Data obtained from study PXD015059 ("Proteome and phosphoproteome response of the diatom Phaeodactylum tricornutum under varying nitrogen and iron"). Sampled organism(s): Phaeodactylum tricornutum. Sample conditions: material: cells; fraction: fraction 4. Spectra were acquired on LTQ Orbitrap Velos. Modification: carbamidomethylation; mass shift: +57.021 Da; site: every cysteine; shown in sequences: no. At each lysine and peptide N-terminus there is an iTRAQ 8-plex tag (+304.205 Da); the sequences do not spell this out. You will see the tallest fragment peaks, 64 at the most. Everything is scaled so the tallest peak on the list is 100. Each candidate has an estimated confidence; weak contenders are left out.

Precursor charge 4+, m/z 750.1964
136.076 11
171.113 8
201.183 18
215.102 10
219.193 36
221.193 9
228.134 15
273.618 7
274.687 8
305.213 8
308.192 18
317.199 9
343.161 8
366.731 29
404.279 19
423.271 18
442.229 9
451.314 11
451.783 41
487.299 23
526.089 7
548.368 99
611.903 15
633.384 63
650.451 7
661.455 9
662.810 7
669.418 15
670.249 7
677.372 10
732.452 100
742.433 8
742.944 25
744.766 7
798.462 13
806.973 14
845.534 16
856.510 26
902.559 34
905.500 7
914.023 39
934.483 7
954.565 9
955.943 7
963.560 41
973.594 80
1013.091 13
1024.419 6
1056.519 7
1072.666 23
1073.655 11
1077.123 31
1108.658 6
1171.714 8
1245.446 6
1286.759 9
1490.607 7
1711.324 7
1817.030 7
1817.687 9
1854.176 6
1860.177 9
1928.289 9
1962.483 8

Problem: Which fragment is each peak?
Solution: 451.31: y1+; 548.37: y2+; 274.69: y2++; 661.46: y3+; 611.90: y5++; 669.42: y6++; 742.94: y7++; 806.97: y8++; 856.51: y9++; 914.02: y10++; 963.56: y11++; 1013.09: y12++; 1077.12: y14++; 404.28: b1+; 633.38: b3+; 732.45: b4+; 845.53: b5+; 902.56: b6+; 973.59: b7+; 1072.67: b8+; 1171.71: b9+; 1286.76: b10+; 798.46: y8-NH3++; 905.50: y10-NH3++; 954.57: y11-H2O++; 171.11: int(IG); 215.10: int(VD); 228.13: int(QV); 343.16: int(DVQ); 442.23: int(VDVQ); 677.37: int(DEK); 305.21: tag ion; 1073.66: b8+ 13C

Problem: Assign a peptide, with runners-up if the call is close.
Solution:
  VTQVIGAVVDVQFDEKLPK	99%

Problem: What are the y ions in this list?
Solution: y1, y2, y3, y5, y6, y7, y8, y9, y10, y11, y12 and y14.

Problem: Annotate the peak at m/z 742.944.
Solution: The ion y7++ accounts for m/z 742.944: the last 7 residues (FDEKLPK), charge 2+.

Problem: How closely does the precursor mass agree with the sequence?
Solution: m/z (calc) = 750.1992; error = -3.8 ppm.